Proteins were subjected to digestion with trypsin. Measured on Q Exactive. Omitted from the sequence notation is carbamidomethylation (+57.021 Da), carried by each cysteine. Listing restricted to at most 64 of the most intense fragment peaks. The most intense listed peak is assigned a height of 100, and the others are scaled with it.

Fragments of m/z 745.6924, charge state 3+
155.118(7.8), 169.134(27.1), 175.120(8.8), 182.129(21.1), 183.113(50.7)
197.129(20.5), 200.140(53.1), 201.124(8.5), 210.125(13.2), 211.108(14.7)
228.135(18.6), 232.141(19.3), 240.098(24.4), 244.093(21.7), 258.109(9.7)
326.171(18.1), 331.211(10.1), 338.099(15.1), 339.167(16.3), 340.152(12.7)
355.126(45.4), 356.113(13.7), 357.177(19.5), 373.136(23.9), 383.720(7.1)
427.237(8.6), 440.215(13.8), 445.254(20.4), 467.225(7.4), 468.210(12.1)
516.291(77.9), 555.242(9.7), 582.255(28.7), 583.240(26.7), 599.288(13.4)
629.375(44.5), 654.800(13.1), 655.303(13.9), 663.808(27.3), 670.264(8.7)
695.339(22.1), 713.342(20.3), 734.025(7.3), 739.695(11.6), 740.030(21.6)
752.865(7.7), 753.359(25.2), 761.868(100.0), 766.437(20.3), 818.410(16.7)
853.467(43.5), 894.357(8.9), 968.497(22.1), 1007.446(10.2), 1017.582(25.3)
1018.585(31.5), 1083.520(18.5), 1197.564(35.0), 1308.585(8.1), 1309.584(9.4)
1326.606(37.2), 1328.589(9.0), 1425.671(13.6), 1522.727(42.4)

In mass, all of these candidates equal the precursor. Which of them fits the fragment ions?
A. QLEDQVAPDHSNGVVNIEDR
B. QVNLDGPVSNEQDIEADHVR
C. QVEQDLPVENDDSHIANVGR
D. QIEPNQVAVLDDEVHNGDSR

Pick C, QVEQDLPVENDDSHIANVGR.

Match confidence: very high
Fragment ions: 169.134 int. PV-CO; 175.120 y1; 197.129 int. PV; 200.140 a2; 210.125 b2-H2O; 211.108 b2-NH3; 228.135 b2; 232.141 y2; 240.098 int. EQ-H2O; 244.093 int. QD; 258.109 int. EQ; 326.171 int. DLP; 331.211 y3; 339.167 b3-H2O; 340.152 b3-NH3; 355.126 int. EQD-H2O; 357.177 b3; 373.136 int. EQD; 383.720 y7 2+; 427.237 y8 2+; 440.215 int. PVEN; 445.254 y4; 467.225 b4-H2O; 468.210 b4-NH3; 516.291 y5; 555.242 int. PVEND; 582.255 b5-H2O; 583.240 b5-NH3; 599.288 y11 2+; 629.375 y6; 654.800 y12-H2O 2+; 655.303 y12-H2O 2+ iso1; 663.808 y12 2+; 695.339 b6-H2O; 713.342 b6; 739.695 parent-H2O 3+; 740.030 parent-H2O 3+ iso1; 752.865 y14-H2O 2+; 753.359 y14-NH3 2+; 761.868 y14 2+; 766.437 y7; 818.410 y15 2+; 853.467 y8; 968.497 y9; 1083.520 y10; 1197.564 y11; 1308.585 y12-H2O; 1309.584 y12-NH3; 1326.606 y12; 1425.671 y13; 1522.727 y14